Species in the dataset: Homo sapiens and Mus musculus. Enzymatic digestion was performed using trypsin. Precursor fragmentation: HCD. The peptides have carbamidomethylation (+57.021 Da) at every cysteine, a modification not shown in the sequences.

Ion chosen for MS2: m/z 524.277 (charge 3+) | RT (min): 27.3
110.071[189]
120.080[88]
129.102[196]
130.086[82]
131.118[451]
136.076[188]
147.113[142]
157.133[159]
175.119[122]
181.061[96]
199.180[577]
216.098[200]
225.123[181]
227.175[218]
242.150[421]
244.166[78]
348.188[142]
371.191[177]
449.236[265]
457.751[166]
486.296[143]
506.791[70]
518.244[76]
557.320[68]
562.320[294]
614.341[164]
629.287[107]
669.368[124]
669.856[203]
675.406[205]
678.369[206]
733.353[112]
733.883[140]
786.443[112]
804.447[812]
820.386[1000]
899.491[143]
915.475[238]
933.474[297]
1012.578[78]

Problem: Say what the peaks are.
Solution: y1 (147.113), y2 (244.166), y7 (899.491), y8 (1012.578), y8²⁺ (506.791), y9²⁺ (557.320), y10²⁺ (614.341), y11²⁺ (678.369), b2 (216.098), y1-H2O (129.102), y1-NH3 (130.086), y11-H2O²⁺ (669.368), y11-NH3²⁺ (669.856), y12-NH3²⁺ (733.883)

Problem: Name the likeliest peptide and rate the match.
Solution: SQQNTLEELRQPK - 99%

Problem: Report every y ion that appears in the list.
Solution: y1, y2, y7, y8, y9, y10 and y11.

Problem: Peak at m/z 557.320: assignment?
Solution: m/z 557.320, ion y9²⁺, the last 9 residues (TLEELRQPK), charge 2+.

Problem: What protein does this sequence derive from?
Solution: G protein-regulated inducer of neurite outgrowth 3 (Gprin3, Q8BWS5, Mus musculus), residues 577 to 589.